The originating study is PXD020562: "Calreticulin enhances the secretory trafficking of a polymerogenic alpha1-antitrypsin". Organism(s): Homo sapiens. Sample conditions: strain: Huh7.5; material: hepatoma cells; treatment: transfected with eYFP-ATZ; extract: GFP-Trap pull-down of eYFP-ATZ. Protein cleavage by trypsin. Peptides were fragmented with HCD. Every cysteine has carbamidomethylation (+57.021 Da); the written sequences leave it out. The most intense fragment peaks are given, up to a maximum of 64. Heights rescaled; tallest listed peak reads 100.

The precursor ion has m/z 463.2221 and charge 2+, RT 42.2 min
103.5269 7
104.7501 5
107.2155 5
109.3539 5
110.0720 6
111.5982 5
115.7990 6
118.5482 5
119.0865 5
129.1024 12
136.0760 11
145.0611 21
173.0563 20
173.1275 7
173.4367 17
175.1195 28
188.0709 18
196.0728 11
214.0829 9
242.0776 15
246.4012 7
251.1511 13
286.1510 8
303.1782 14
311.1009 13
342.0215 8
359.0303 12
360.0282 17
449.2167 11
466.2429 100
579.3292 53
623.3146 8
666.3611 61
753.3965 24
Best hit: DGSSLYQR
Estimated confidence: firm
Elemental formula: C38H60N12O15
Precursor mass error: -0.5 ppm
Matched intensity: 65%
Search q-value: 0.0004
Protein match: Small leucine-rich protein 1 (SMLR1, H3BR10)
Protein positions: 96-103
Measured neutral mass: 924.430 Da
Fragment matches: [(175.1195, "y1"), (303.1782, "y2"), (466.2429, "y3"), (579.3292, "y4"), (666.3611, "y5"), (753.3965, "y6"), (173.0563, "b2"), (286.1510, "y2-NH3"), (449.2167, "y3-NH3"), (242.0776, "b3-H2O"), (145.0611, "a2"), (136.0760, "Y immonium")]